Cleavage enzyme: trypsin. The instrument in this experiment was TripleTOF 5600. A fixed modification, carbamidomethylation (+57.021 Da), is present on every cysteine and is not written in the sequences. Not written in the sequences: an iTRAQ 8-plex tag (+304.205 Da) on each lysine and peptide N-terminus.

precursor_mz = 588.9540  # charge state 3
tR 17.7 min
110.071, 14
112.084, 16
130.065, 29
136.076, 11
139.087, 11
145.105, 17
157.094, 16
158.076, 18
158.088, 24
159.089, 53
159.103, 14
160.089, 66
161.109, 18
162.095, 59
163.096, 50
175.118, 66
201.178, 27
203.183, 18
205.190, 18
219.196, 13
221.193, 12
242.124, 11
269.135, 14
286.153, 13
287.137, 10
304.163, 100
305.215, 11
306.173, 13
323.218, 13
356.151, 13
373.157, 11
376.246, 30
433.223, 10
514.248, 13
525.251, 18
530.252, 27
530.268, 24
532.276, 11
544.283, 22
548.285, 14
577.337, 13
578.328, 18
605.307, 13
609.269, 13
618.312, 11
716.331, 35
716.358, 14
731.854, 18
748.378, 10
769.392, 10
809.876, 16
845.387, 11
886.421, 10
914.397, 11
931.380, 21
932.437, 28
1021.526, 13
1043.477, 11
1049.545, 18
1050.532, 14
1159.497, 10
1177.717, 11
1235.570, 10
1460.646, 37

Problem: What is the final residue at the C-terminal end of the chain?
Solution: Arginine, written R.

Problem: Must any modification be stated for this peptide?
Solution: No modification to report.

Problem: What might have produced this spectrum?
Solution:
#1 AGDRESEWPEER	high

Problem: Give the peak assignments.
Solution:
mz,ion
175.118,y1
304.163,y2
530.252,y4
716.331,y5
845.387,y6
609.269,y9^2
376.246,b1
548.285,b3
525.251,b7^2
1235.570,b8
618.312,b8^2
286.153,y2-H2O
287.137,y2-NH3
914.397,y7-H2O
159.089,imm W